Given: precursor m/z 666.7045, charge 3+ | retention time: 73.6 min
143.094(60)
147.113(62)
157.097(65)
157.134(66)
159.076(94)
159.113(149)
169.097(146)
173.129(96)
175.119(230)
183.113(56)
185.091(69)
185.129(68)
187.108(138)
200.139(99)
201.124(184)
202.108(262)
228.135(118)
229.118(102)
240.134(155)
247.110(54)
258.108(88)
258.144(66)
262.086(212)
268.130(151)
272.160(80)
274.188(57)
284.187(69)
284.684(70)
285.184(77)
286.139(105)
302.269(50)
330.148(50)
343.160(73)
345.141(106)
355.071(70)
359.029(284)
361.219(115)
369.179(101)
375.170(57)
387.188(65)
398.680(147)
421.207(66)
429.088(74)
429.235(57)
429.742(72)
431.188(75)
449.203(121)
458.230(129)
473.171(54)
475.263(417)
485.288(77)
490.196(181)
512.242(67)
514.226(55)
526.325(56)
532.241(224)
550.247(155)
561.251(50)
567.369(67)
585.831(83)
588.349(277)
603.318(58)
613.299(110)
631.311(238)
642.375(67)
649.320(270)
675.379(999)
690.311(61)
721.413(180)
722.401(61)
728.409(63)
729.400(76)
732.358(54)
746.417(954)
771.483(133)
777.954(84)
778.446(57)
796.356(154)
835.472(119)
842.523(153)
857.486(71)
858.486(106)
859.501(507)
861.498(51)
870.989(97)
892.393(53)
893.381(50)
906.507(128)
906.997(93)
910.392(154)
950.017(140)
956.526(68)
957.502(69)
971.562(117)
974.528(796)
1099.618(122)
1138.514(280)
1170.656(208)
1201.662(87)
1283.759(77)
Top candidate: VSAADISAIAQEAGLQAVRK, probability 99%
Modifications: none
Calculated monoisotopic mass: 1997.0906 Da
Error: +0.6 ppm
Cleavages seen: 13 of 19
From protein: AAA+ ATPase domain-containing protein (Esi_0079_0040, D7G6R8)
Residues: 366-385
Precursor neutral mass: 1997.092 Da
Assigned peaks:
mz,ion
147.113,y1
159.113,a2
169.097,b2-H2O
187.108,b2
240.134,b3-H2O
258.144,b3
585.831,y11(2+)
642.375,y12(2+)
721.413,y14(2+)
771.483,y7
777.954,y15(2+)
835.472,y16(2+)
842.523,y8
870.989,y17(2+)
906.507,y18(2+)
950.017,y19(2+)
971.562,y9
1099.618,y10
1170.656,y11
1283.759,y12

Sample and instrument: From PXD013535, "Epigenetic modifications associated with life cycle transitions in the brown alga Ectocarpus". Source organism: Ectocarpus siliculosus. Recorded for this sample: strain: Ec32; material: histones from isolated nuclei; extract: acid-extracted histones, SDS-PAGE gel band, protease digest. Enzyme: trypsin. Spectra from Q Exactive HF-X, fragmentation method HCD.